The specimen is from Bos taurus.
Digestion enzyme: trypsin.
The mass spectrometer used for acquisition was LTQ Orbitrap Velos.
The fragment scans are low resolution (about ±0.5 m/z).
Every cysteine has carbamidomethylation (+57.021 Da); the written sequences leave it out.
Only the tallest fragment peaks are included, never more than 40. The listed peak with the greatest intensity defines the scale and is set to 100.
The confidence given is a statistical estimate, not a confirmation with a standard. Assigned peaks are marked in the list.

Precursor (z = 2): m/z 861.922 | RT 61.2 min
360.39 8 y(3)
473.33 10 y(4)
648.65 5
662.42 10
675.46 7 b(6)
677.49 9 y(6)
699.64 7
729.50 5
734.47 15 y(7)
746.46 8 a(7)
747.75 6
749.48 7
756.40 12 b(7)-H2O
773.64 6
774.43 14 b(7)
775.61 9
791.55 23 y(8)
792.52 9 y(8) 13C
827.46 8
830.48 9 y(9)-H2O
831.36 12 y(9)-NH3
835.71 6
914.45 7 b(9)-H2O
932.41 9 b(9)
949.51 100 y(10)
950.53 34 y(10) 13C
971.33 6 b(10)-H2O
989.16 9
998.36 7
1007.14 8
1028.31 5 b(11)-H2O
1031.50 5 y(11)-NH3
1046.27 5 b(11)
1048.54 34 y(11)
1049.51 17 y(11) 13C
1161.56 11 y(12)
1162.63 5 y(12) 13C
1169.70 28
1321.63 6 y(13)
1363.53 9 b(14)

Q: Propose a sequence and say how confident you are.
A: AGWSCLVTGGGGFLGQR
Est. probability: 99%

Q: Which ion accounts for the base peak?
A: m/z 949.51: y(10), the last 10 residues (TGGGGFLGQR), charge 1+.

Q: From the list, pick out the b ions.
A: b6, b7, b9, b11 and b14.